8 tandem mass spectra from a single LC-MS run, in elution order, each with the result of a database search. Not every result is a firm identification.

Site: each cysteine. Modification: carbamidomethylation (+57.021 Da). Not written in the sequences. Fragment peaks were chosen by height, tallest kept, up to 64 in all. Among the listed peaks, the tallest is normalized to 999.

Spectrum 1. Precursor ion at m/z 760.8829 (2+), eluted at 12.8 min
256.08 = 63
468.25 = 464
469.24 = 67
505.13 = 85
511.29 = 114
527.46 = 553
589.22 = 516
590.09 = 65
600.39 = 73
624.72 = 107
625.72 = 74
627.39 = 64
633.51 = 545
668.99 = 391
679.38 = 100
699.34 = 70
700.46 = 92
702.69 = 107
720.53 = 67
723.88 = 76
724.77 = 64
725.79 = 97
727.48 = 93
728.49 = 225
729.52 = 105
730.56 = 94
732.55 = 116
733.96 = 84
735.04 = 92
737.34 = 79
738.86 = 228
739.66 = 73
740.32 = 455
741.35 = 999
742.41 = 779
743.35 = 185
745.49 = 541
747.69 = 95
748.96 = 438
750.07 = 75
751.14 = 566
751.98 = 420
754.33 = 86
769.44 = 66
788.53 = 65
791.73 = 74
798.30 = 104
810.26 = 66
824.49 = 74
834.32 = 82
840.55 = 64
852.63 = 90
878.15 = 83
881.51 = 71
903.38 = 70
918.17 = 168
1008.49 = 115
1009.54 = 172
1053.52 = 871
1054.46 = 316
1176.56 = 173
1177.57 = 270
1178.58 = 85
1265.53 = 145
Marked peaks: 600.39 = y6 | 788.53 = y8 | 1053.52 = y11 | 527.46 = y11^2 | 1265.53 = y13 | 633.51 = y13^2 | 668.99 = y14^2 | 256.08 = b3 | 468.25 = b5 | 834.32 = b9 | 903.38 = b10-18 | 469.24 = b5 M+1 | 1054.46 = y11 M+1
Candidate sequences: {"SPAPDPPATSPSTPAK": "probable"}
Elemental formula: C66H105N17O24; Explained intensity: 29%; Observed mass: 1519.751 Da

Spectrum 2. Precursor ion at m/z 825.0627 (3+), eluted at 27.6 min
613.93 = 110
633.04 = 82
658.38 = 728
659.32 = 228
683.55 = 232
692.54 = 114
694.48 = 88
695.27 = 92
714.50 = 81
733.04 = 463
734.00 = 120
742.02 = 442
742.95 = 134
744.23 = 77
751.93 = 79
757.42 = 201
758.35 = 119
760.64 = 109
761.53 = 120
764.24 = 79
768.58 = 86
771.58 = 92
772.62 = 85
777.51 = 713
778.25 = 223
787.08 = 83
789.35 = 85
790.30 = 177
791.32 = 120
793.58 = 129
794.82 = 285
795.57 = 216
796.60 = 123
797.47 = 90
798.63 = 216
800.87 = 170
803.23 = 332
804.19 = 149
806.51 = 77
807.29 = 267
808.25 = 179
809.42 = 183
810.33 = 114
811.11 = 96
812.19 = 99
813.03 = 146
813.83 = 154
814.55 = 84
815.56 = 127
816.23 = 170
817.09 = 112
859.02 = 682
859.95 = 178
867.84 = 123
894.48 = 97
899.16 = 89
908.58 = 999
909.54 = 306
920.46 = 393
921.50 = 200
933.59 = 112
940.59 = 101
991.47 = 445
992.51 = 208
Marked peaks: 658.38 = y6 | 757.42 = y7 | 920.46 = y8 | 991.47 = y9 | 814.55 = y15^2 | 692.54 = b12^2 | 742.02 = b13^2 | 777.51 = b14^2 | 859.02 = b15^2 | 908.58 = b16^2 | 659.32 = y6 M+1 | 758.35 = y7 M+1 | 921.50 = y8 M+1 | 992.51 = y9 M+1
Candidate sequences: {"THIQDNHDGTYTVAYVPDLTGR": "probable"}
Elemental formula: C107H161N31O37; Explained intensity: 43%; Observed mass: 2472.166 Da

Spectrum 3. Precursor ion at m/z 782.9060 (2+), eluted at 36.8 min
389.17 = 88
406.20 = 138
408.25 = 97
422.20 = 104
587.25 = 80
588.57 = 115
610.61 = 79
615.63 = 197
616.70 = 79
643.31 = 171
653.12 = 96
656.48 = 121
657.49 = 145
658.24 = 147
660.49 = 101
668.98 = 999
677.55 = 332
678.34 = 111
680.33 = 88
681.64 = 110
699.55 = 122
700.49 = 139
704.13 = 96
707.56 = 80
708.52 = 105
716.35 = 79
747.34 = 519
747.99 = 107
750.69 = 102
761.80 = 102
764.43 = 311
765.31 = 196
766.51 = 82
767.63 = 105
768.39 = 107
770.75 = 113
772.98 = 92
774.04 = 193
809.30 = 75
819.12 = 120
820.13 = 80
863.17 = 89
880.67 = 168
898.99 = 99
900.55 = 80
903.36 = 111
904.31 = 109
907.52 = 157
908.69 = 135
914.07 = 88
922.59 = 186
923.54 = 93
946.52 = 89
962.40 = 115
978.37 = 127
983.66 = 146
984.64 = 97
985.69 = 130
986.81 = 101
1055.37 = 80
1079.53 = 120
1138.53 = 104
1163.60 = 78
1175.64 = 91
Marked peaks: 422.20 = y3 | 907.52 = y8 | 978.37 = y9 | 1138.53 = y10 | 668.98 = y12^2 | 587.25 = b5 | 658.24 = b6 | 774.04 = precursor-18^2
Candidate sequences: {"LDPTCASATLLFQK": "probable"}
Elemental formula: C69H113N17O22S; Explained intensity: 21%; Observed mass: 1563.797 Da

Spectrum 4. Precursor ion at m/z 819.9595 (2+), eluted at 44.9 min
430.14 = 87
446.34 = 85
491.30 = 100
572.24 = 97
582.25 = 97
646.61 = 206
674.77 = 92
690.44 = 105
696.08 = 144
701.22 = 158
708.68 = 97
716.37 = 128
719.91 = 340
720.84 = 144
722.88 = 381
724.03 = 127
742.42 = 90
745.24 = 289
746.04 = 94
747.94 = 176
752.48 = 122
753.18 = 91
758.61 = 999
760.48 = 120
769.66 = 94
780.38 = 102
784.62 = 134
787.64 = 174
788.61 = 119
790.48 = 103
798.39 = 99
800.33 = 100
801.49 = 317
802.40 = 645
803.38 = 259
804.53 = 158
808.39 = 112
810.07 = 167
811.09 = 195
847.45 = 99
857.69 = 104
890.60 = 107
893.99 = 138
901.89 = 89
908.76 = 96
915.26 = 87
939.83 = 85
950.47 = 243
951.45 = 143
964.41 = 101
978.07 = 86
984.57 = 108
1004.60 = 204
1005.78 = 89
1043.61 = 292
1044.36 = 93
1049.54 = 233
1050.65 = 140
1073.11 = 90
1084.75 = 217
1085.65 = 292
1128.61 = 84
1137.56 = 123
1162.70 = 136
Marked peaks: 950.47 = y7 | 1049.54 = y8 | 1162.70 = y9 | 719.91 = y11^2 | 572.24 = b5-18 | 811.09 = precursor-18^2 | 951.45 = y7 M+1 | 1050.65 = y8 M+1
Candidate sequences: {"VTFELVYEELLKR": "probable"}
Elemental formula: C77H123N17O22; Explained intensity: 14%; Observed mass: 1637.904 Da

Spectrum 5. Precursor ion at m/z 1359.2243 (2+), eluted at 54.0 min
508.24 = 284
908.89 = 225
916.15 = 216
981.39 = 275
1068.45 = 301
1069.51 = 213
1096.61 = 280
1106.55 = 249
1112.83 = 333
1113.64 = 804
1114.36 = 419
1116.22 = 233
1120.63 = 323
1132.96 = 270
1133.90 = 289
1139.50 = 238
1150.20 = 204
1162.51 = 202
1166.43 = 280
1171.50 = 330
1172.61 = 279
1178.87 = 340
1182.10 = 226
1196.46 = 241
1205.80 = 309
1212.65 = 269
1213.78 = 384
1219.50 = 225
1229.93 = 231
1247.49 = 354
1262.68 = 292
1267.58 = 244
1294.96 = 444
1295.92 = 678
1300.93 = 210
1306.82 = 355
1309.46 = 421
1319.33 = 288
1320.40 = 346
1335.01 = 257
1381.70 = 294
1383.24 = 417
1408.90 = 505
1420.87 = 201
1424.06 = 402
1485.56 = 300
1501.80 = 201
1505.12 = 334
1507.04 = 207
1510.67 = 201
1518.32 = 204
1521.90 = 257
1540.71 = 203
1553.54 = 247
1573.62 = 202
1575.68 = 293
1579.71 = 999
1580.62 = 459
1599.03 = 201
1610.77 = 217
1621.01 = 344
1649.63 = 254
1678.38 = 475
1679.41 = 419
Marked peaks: 981.39 = y9 | 1068.45 = y10 | 1196.46 = y11 | 1579.71 = y15 | 1096.61 = y21^2 | 1521.90 = b15 | 1649.63 = b16 | 1120.63 = b11-18 | 508.24 = y4 or b5-18 | 1408.90 = y13 or b14 | 1069.51 = y10 M+1 | 1580.62 = y15 M+1
Candidate sequences: {"VSPEIVDSVIVGNVLQSSSDAIYVAR": "probable"}
Elemental formula: C119H197N31O41; Explained intensity: 22%; Observed mass: 2716.434 Da

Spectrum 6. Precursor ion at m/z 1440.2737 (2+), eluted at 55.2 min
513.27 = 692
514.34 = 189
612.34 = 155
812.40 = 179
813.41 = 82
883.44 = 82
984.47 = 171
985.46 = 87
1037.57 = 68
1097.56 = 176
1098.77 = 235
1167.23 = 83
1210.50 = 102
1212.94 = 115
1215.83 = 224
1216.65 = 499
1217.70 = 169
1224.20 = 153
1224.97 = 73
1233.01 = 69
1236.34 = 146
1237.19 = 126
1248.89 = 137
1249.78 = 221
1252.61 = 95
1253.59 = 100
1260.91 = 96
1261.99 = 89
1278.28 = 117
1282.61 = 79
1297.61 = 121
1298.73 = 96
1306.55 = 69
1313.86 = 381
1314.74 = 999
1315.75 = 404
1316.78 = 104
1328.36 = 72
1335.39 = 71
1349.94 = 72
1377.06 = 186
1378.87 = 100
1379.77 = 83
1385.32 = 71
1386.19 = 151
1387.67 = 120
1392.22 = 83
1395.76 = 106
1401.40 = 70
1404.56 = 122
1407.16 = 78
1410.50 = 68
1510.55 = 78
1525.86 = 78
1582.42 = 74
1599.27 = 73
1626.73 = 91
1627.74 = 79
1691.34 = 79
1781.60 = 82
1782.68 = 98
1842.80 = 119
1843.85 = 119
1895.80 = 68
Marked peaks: 513.27 = y5 | 612.34 = y6 | 812.40 = y8 | 883.44 = y9 | 984.47 = y10 | 1097.56 = y11 | 1210.50 = y12 | 1297.61 = y13 | 1525.86 = y15 | 1626.73 = y16 | 1842.80 = y18 | 1037.57 = b11 | 1253.59 = b13 | 1782.68 = b18 | 1895.80 = b19 | 514.34 = y5 M+1 | 813.41 = y8 M+1 | 985.46 = y10 M+1 | 1298.73 = y13 M+1 | 1627.74 = y16 M+1 | 1843.85 = y18 M+1
Candidate sequences: {"VGSAADIPINVSETDLSLLTATVVPPSGR": "probable"}
Elemental formula: C125H211N33O44; Explained intensity: 31%; Observed mass: 2878.533 Da

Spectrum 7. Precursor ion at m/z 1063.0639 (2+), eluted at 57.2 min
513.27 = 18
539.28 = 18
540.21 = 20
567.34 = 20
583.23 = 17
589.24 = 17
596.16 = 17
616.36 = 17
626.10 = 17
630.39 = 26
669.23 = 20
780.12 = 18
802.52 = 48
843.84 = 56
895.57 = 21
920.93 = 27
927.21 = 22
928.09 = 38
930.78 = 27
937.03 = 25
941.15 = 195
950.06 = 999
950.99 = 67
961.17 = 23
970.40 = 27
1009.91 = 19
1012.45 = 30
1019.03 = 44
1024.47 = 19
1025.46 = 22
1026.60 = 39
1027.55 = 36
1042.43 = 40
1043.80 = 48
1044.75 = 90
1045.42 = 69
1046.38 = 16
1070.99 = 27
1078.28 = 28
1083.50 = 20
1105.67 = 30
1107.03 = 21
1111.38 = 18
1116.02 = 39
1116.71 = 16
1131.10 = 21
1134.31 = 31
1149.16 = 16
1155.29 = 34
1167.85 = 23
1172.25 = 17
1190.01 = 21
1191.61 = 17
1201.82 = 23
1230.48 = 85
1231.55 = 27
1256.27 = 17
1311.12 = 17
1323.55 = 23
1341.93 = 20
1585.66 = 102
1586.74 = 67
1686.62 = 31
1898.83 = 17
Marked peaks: 802.52 = y6 | 1230.48 = y10 | 1585.66 = y13 | 1686.62 = y14 | 843.84 = y14^2 | 950.06 = y16^2 | 540.21 = b5 | 1323.55 = b12 | 941.15 = y16-18^2 | 1231.55 = y10 M+1 | 1586.74 = y13 M+1
Candidate sequences: {"ILPDTPEEPFAIWEILNK": "favoured", "ILPDTPEEFPAIWEILNK": "outside chance"}
Observed mass: 2124.113 Da

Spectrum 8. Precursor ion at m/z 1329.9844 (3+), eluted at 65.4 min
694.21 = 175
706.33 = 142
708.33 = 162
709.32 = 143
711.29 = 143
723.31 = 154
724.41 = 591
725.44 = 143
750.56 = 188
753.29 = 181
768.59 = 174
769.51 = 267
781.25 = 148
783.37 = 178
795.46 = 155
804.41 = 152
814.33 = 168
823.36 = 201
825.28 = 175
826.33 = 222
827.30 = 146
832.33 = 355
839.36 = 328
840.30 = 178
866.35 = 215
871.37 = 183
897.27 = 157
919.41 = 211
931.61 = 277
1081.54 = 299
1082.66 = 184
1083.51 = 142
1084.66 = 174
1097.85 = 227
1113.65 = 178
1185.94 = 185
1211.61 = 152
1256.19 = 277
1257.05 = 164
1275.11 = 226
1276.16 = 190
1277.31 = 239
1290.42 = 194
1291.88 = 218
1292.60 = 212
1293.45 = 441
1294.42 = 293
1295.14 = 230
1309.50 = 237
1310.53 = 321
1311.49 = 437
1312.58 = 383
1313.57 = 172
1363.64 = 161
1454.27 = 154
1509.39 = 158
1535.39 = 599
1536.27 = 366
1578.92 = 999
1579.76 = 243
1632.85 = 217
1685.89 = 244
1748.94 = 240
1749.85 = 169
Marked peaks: 724.41 = y6 | 871.37 = y7 | 1081.54 = y9 | 931.61 = y16^2 | 1256.19 = y21^2 | 1535.39 = y26^2 | 1578.92 = y27^2 | 1685.89 = y29^2 | 832.33 = b7 | 919.41 = b8 | 1363.64 = b12 | 1275.11 = b22^2 | 1454.27 = b25^2 | 1632.85 = b28^2 | 706.33 = y6-18 | 814.33 = b7-18 | 725.44 = y6 M+1 | 1082.66 = y9 M+1
Candidate sequences: {"DQM(+15.99)QVTLSPSLFNPEEFM(+15.99)PLDPTQEPIFPPELLR": "probable"}
Elemental formula: C180H275N41O57S2; Explained intensity: 36%; Observed mass: 3986.931 Da

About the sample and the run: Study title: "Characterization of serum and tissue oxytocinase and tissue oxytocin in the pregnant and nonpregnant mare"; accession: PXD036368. The sample derives from Equus caballus. The proteins had been digested by trypsin. The spectra were recorded on Orbitrap Fusion. The fragment scans are low resolution (about ±0.5 m/z).